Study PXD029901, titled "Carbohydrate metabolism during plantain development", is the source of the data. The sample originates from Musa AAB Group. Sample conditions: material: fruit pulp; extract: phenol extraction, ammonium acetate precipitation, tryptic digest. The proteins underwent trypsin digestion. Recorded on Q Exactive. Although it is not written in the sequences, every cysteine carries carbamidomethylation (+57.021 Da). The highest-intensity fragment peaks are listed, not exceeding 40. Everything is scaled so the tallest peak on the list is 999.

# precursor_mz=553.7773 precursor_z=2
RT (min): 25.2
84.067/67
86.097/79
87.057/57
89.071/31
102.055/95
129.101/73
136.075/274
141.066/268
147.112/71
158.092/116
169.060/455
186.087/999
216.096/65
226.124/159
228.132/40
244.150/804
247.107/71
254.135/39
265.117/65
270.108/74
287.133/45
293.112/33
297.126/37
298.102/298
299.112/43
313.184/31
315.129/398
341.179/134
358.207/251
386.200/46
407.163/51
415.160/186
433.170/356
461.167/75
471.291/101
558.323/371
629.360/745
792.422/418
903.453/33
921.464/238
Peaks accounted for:
y1 +K 147.112
y3 +NP 358.207
y4 +L 471.291
y5 +S 558.323
y6 +A 629.360
y7 +Y 792.422
y8 +E 921.464
b2 +AN 186.087
b3 +E 315.129
y1-H2O 129.101
y3-NH3 341.179
y8-H2O 903.453
b2-NH3 169.060
b3-NH3 298.102
b4-NH3 461.167
a2 158.092
a3 287.133
internal-LN 228.132
internal-EY-CO 265.117
internal-EY 293.112
internal-ASLN 386.200
Imm-L/I 86.097
Imm-E 102.055
Imm-Y 136.075
Possible sequences:
1. ANEYASLNPK (confidence 0.99)
Modifications: none; Formula: C48H75N13O17; Error: -0.3 ppm; Bonds covered: 7 of 9; From protein: Formate dehydrogenase, mitochondrial (GSMUA_204030.1, A0A804I759); Position in protein: 44-53; Neutral mass: 1105.540 Da